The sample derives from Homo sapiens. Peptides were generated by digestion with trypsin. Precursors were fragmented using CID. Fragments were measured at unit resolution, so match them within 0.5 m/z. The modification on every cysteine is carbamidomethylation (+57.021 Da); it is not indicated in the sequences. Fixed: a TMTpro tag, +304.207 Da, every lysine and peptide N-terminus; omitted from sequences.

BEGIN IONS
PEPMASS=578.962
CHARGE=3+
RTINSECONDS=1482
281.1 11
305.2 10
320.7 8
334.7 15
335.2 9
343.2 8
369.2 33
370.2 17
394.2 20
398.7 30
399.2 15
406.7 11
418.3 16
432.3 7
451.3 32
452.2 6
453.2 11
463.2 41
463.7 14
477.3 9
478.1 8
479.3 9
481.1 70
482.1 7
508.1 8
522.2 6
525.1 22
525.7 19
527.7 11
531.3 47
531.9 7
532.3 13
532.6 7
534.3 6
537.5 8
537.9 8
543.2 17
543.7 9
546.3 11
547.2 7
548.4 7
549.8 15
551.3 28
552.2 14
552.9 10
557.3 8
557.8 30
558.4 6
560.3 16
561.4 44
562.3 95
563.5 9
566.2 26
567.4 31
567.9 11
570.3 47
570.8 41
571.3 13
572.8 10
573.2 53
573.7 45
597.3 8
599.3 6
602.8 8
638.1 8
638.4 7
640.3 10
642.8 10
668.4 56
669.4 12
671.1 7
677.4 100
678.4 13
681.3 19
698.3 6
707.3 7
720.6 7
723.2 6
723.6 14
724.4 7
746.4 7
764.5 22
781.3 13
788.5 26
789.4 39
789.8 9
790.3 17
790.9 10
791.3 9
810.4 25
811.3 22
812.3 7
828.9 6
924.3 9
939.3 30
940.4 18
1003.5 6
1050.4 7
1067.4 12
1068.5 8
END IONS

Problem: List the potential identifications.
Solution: LLHQEEDNYNR (confidence 99%)

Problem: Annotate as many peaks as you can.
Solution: 566.2 y(4) | 681.3 y(5) | 810.4 y(6) | 939.3 y(7) | 1067.4 y(8) | 534.3 y(8)++ | 602.8 y(9)++ | 418.3 b(1) | 531.3 b(2) | 668.4 b(3) | 334.7 b(3)++ | 398.7 b(4)++ | 463.2 b(5)++ | 527.7 b(6)++ | 781.3 b(10)++ | 1050.4 y(8)-NH3 | 573.2 precursor-H2O+++ | 669.4 b(3) isotope | 940.4 y(7) isotope | 1068.5 y(8) isotope

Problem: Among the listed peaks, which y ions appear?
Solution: y4, y5, y6, y7, y8 and y9.

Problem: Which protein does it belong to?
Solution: TPR and ankyrin repeat-containing protein 1 (TRANK1, O15050), residues 2306 to 2316.

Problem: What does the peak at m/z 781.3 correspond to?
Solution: m/z 781.3 is identified as b(10)++, representing the first 10 residues (LLHQEEDNYN), charge 2+.

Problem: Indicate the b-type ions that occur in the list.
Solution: b1, b2, b3, b4, b5, b6 and b10.